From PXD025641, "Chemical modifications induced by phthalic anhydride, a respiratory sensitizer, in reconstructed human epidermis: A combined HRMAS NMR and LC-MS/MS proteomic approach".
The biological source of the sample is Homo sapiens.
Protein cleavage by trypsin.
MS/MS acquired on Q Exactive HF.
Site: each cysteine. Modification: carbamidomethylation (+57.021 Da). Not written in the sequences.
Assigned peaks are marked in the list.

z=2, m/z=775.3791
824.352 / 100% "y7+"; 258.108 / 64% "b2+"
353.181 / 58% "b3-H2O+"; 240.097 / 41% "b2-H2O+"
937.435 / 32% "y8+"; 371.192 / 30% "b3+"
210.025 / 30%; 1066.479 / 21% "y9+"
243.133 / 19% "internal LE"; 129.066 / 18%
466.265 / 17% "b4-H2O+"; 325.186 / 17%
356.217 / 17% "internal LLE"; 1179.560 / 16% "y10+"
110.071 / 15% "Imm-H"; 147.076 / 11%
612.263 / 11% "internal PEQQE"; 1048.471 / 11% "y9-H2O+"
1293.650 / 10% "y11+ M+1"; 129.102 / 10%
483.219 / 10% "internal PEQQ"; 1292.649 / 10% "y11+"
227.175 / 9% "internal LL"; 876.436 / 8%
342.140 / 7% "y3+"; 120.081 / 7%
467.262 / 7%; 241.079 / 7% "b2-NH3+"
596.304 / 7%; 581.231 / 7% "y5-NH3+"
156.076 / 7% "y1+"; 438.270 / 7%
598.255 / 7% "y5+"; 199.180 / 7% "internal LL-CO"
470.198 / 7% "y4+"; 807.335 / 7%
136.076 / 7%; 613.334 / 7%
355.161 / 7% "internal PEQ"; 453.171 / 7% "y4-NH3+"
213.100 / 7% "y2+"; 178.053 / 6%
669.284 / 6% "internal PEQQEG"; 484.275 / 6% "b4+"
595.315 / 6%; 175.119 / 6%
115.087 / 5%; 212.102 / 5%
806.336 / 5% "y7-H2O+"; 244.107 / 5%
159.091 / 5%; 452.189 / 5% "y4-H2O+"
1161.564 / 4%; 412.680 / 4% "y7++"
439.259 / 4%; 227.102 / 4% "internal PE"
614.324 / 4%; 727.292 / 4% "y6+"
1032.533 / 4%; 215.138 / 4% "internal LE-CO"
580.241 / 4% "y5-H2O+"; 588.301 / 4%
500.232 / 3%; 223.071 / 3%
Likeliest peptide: EQLLELPEQQEGH
Confidence in the match: secure, 99%
Mods: none; Precursor mass error: +1.1 ppm; Matched intensity: 74%; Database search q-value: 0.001; Protein: Involucrin (IVL, P07476); Protein positions: 150-162; Cleavage: one end was not made by the enzyme; Residues the ladder does not order: E1-Q2